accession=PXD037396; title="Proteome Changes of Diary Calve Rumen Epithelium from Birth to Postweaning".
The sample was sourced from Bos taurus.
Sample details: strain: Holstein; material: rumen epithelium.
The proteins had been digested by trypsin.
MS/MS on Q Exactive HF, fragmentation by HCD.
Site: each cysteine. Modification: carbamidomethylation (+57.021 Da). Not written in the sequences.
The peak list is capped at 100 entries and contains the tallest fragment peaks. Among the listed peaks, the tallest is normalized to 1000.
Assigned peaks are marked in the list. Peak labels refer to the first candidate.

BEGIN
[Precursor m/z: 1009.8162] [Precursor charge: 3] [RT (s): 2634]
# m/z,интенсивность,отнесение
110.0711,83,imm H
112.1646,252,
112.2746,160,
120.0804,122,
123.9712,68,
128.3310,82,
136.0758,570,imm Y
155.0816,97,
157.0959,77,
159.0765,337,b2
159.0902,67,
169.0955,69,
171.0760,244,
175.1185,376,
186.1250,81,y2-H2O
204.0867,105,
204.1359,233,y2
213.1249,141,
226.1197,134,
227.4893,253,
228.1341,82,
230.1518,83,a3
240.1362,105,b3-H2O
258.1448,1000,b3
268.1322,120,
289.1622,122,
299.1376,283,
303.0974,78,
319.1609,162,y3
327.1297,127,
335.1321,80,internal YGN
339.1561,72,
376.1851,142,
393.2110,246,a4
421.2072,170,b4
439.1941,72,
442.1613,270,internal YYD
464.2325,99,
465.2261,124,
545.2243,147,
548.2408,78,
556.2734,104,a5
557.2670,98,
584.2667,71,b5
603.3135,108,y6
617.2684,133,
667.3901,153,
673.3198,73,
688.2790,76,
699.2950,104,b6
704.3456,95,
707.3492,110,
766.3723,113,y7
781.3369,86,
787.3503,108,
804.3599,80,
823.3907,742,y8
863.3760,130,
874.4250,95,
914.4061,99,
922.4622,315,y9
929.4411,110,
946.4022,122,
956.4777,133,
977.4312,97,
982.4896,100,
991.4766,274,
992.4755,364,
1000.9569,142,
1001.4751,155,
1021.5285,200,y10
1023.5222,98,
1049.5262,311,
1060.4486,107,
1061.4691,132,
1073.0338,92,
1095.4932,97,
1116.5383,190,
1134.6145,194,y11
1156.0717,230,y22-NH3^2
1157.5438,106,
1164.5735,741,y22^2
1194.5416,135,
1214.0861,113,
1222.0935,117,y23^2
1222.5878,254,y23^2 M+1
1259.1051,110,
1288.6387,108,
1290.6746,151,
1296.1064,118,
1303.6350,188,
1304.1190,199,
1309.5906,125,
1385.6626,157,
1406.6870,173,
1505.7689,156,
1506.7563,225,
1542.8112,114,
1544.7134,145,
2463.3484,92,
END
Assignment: TGVYYDPSCTQNVNHGVLVVGYGNLDGK picked at isotope +1 (65%); or TGVYYDPSCTQNVN(+0.98)HGVLVVGYGNLDGK (20%); or TGVYYDPSCTQN(+0.98)VNHGVLVVGYGNLDGK (5%)
Protein: Cathepsin S (CTSS, P25326); Position in protein: 264-291; Taxon: Bos taurus; Observed mass: 3026.427 Da (M+1 peak)